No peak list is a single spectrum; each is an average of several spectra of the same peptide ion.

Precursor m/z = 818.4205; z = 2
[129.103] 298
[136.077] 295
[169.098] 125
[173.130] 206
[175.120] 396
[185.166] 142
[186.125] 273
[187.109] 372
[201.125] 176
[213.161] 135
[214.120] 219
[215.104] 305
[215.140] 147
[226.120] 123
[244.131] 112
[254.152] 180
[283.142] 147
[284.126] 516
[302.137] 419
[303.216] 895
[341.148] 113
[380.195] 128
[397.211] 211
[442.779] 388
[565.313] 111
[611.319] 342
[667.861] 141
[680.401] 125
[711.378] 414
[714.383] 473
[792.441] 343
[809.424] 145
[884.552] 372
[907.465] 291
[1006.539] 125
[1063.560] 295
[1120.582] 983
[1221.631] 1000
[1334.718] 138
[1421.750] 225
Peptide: N[Deamidated]VSLTGGVDNLFDKR - high, 99%
Modifications: deamidation on N1
Formula: C70H114N20O25
Calculated monoisotopic mass: 1634.8264 Da
Bond coverage: 11 of 14
Order not fixed by the main ion series: N1-V2, N10-L11, F12-D13
Ions assigned: {"175.120": "y1 +R", "303.216": "y2 +K", "565.313": "y4 +FD", "792.441": "y6 +NL", "907.465": "y7 +D", "1006.539": "y8 +V", "1063.560": "y9 +G", "1120.582": "y10 +G", "1221.631": "y11 +T", "611.319": "y11++", "1334.718": "y12 +L", "667.861": "y12++", "1421.750": "y13 +S", "711.378": "y13++", "215.104": "b2 +N[Deamidated]V", "302.137": "b3 +S", "284.126": "b3-H2O", "397.211": "b4-H2O", "187.109": "a2", "809.424": "precursor-H2O++", "173.130": "internal SL-CO", "201.125": "internal SL", "214.120": "internal GGV", "215.140": "internal LT", "244.131": "internal DK"}

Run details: Material from Escherichia coli was analysed. Fragmentation by HCD.